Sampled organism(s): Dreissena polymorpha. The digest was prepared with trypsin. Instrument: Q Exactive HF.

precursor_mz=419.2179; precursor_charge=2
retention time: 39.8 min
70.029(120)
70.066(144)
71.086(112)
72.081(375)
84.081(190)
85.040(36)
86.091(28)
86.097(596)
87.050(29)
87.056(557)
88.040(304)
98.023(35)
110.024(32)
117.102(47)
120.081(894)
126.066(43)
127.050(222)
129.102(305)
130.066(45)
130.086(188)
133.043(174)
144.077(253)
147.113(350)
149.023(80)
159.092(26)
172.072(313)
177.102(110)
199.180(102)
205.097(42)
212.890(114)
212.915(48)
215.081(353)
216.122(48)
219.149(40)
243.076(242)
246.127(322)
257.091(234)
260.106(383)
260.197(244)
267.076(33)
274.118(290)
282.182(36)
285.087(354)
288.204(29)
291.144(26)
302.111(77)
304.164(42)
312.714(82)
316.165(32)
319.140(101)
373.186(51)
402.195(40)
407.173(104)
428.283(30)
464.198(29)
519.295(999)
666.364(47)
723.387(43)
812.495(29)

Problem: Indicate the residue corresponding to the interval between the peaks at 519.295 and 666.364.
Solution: gap=147.069; residue=phenylalanine (F); residue mass=147.068

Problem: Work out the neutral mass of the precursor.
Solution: 836.421 Da, calculated as (m/z − 1.00728) × 2.

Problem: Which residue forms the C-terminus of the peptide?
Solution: K, lysine.

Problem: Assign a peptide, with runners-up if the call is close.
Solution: NGFVC(cam)IK (99%)

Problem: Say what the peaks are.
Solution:
ion	m/z
imm V	72.081
imm K-NH3	84.081
imm L/I	86.097
a1+	87.056
imm F	120.081
y1-H2O+	129.102
y1-NH3+	130.086
imm C(cam)	133.043
a2+	144.077
y1+	147.113
b2+	172.072
internal-GF-CO	177.102
internal-GF	205.097
internal-VC(cam)	260.106
y2+	260.197
a3+	291.144
b3-NH3+	302.111
internal-GFV	304.164
b3+	319.140
internal-FVC(cam)	407.173
internal-GFVC(cam)	464.198
y4+	519.295
y5+	666.364
y6+	723.387

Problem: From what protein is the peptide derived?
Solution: Translation initiation factor 5A-like N-terminal domain-containing protein (DPMN_101013, A0A9D4R7Y2), residues 32 to 38.

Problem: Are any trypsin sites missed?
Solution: None present.